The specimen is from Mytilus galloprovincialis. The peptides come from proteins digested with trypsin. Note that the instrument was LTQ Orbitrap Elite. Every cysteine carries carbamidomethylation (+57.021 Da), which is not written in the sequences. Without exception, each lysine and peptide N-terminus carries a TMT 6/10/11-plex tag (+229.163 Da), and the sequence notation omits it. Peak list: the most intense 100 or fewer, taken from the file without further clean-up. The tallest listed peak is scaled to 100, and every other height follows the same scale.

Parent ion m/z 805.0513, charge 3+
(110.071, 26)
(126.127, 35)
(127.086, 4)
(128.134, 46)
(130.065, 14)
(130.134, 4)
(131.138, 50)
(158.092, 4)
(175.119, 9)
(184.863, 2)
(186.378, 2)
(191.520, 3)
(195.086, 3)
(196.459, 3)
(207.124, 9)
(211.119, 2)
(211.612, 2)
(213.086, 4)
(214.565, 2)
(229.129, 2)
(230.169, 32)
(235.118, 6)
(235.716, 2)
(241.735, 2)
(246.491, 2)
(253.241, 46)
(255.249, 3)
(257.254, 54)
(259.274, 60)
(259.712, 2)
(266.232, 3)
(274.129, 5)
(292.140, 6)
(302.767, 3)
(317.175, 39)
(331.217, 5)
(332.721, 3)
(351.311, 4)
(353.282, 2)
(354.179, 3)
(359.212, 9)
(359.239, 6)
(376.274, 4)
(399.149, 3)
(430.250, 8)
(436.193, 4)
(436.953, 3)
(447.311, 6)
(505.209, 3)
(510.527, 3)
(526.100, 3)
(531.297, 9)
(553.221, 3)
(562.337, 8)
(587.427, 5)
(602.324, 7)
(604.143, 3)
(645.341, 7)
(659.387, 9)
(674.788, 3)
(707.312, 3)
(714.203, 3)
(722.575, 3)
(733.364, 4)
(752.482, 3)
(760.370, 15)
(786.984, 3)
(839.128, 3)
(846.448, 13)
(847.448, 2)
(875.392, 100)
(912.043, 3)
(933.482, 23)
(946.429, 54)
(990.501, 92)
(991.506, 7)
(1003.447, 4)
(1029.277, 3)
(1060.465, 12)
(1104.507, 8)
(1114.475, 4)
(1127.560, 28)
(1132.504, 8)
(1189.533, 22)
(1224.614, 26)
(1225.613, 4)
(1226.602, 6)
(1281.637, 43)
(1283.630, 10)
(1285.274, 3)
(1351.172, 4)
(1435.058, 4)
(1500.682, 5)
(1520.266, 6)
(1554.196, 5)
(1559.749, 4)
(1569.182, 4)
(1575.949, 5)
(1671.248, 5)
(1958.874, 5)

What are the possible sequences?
{"EATNDDAWGPHGSLMNEIAR": 0.99}

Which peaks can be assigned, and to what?
- 110.071: immonium H
- 126.127: reporter ion
- 128.134: reporter ion
- 130.134: reporter ion
- 131.138: reporter ion
- 158.092: y1-NH3+
- 175.119: y1+
- 195.086: internal HG
- 207.124: internal PH-CO
- 229.129: y2-NH3+
- 230.169: intact tag
- 235.118: internal PH
- 292.140: internal GPH
- 331.217: a1+
- 359.212: b1+
- 359.239: y3+
- 430.250: b2+
- 531.297: b3+
- 602.324: y5+
- 645.341: b4+
- 733.364: y6+
- 760.370: b5+
- 846.448: y7+
- 847.448: y7+ isotope
- 875.392: b6+
- 933.482: y8+
- 946.429: b7+
- 990.501: y9+
- 991.506: y9+ isotope
- 1104.507: a8+
- 1127.560: y10+
- 1132.504: b8+
- 1189.533: b9+
- 1224.614: y11+
- 1225.613: y11+ isotope
- 1281.637: y12+

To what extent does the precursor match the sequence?
From the calculated m/z, 805.0516, an error of -0.4 ppm follows.

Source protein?
ENTH domain-containing protein (MGAL_10B092341A, A0A8B6GQZ1), residues 32 to 51.